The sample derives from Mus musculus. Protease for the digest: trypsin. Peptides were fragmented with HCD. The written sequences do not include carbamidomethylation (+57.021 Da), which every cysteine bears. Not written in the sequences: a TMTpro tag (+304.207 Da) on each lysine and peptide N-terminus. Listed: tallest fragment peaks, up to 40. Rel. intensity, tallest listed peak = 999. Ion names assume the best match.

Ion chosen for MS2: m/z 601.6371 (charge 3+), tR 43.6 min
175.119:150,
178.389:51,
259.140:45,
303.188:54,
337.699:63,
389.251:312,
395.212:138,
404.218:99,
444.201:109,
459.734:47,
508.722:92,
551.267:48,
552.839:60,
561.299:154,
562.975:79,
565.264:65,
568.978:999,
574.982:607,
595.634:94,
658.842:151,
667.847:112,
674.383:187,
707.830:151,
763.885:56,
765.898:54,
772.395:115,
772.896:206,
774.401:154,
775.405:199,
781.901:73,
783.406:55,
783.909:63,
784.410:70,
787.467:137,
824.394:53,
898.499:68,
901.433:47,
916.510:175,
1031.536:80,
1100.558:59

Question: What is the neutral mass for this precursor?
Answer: 1801.889 Da [(m/z − 1.00728) × 3].

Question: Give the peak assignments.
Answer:
175.119,y1
389.251,y3
561.299,y5
674.383,y6
337.699,y6^2
787.467,y7
916.510,y8
1031.536,y9
303.188,b3^2
444.201,b5^2
508.722,b6^2
565.264,b7^2
707.830,b10^2
259.140,y2-NH3
898.499,y8-H2O
1100.558,y10-H3PO4
395.212,b5-H3PO4^2
459.734,b6-H3PO4^2
658.842,b10-H3PO4^2
568.978,parent-H3PO4^3
595.634,parent-H2O^3

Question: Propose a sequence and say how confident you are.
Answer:
- GSRS[Phospho]DELLGDLTR (85%)
- GS[Phospho]RSDELLGDLTR (15%)
Localization is not certain.

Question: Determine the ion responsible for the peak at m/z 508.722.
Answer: At m/z 508.722 the ion is b6^2, which denotes the first 6 residues (GSRSDE), charge 2+.

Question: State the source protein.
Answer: Pleckstrin homology-like domain family B member 2 (Phldb2, Q8K1N2), residues 533 to 545.